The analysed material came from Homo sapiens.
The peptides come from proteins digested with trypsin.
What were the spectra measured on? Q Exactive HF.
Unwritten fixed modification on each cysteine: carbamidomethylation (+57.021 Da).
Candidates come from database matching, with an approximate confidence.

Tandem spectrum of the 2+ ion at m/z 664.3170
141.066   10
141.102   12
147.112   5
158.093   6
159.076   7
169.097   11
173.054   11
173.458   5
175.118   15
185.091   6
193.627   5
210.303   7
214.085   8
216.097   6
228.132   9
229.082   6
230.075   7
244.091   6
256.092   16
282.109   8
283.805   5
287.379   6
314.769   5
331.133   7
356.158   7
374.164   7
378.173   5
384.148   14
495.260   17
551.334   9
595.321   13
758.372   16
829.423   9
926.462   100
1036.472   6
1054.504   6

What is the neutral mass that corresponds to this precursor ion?
Evaluating 2 × (m/z − 1.00728) gives 1326.619 Da.

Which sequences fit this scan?
GTDGAPAYSIYGR
Conf.: almost certain, 99%

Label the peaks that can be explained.
b2-H2O = 141.066, internal AP-CO = 141.102, y1-NH3 = 158.093, b2 = 159.076, internal AP = 169.097, internal DG = 173.054, y1 = 175.118, internal DGA = 244.091, b3-H2O = 256.092, y3-NH3 = 378.173, b5-H2O = 384.148, y5 = 595.321, y6 = 758.372, y7 = 829.423, y8 = 926.462

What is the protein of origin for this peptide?
Ciliary microtubule associated protein 1B (CIMAP1B, A8MYP8), residues 80 to 92.